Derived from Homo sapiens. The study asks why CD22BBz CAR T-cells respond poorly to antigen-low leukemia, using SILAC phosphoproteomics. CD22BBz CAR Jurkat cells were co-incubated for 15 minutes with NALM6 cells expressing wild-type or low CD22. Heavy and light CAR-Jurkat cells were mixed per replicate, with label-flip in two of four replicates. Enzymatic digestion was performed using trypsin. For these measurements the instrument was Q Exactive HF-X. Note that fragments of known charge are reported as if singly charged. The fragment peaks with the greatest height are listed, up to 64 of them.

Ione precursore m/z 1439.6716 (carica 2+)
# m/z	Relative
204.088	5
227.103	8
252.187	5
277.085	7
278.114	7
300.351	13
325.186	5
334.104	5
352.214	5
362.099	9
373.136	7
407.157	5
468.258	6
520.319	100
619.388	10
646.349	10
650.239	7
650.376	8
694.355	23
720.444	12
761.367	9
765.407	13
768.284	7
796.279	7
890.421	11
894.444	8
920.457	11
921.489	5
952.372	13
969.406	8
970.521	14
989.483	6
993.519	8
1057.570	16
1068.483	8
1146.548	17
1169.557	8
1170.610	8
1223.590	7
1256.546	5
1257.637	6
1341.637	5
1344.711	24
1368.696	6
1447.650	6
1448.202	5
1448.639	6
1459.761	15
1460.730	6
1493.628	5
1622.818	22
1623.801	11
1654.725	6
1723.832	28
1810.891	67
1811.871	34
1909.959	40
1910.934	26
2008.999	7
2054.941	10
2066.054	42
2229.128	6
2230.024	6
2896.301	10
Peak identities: 520.319: y4; 619.388: y5 +V; 720.444: y6 +T; 970.521: y8 +SY; 1057.570: y9 +S; 1344.711: y12 +SSL; 1459.761: y13 +D; 1622.818: y14 +Y; 1723.832: y15 +T; 1810.891: y16 +S; 1909.959: y17 +V; 2008.999: y18 +V; 2066.054: y19 +G; 2229.128: y20 +Y; 278.114: b2 +YN; 407.157: b3 +E; 650.239: b5 +EN; 969.406: b8 +YGV; 1068.483: b9 +V; 1256.546: b11 +ST; 796.279: b6-NH3; 952.372: b8-NH3; 373.136: internal NEE
First choice: YNEENYGVVSTYDSSLSSYTVPLER(+6) (confident, 99%)
PTMs: a heavy SILAC label on R25 | Monoisotopic mass: 2877.3288 Da | Matched intensity: 55% | Species: Homo sapiens | Precursor neutral mass: 2877.329 Da | Residues the ladder does not order: Y1-N2, E4-N5, S14-L16, S18-Y19, P22-R25